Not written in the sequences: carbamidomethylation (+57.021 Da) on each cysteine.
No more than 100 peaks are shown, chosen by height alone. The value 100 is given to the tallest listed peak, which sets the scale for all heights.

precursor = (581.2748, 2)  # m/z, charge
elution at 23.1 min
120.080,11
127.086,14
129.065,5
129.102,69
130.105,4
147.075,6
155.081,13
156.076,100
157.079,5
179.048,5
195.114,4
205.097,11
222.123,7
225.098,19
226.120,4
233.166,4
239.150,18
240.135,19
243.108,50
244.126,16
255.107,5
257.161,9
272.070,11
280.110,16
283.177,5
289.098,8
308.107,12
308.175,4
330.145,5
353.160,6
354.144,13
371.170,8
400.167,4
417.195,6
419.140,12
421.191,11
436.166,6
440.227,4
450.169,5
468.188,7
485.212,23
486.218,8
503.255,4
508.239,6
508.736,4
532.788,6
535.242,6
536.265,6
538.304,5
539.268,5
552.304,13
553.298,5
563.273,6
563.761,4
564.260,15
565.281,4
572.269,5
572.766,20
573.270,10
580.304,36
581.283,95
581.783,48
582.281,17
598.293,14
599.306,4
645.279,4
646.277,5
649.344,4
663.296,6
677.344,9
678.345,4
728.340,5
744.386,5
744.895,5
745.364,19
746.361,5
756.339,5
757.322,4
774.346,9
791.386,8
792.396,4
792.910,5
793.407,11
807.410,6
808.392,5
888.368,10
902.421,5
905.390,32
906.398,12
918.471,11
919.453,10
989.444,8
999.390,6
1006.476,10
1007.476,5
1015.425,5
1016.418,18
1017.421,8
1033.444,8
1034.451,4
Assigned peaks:
  156.076 y1
  243.108 y2
  371.170 y3
  485.212 y4
  598.293 y5
  745.364 y6
  905.390 y7
  1033.444 y8
  257.161 b2
  417.195 b3
  564.260 b4
  677.344 b5
  791.386 b6
  919.453 b7
  1006.476 b8
  225.098 y2-H2O
  353.160 y3-H2O
  354.144 y3-NH3
  468.188 y4-NH3
  728.340 y6-NH3
  888.368 y7-NH3
  1016.418 y8-NH3
  239.150 b2-H2O
  240.135 b2-NH3
  400.167 b3-NH3
  902.421 b7-NH3
  989.444 b8-NH3
  536.265 a4
  572.269 precursor-H2O(2+)
  572.766 precursor-NH3(2+)
  280.110 internal CF-CO
  289.098 internal QC
  308.107 internal CF
  421.191 internal CFL
  436.166 internal QCF
  120.080 Imm-F
  157.079 y1 M+1
  486.218 y4 M+1
  573.270 precursor-NH3(2+) M+1
  678.345 b5 M+1
  746.361 y6 M+1
  792.396 b6 M+1
  906.398 y7 M+1
  1007.476 b8 M+1
  1017.421 y8-NH3 M+1
  1034.451 y8 M+1
First choice: KQCFLNQSH
Conf.: confident, 99%
Backbone bonds with an ion: 8 of 8; Taxon: Homo sapiens; Neutral mass: 1160.535 Da

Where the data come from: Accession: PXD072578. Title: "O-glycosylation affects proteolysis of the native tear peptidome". The analysed material came from Homo sapiens. Conditions of this sample: material: tear fluid; extract: endogenous peptides (10 kDa filtrate). There was no protease digestion in this experiment. Mass spectrometer Orbitrap Eclipse, fragmentation HCD.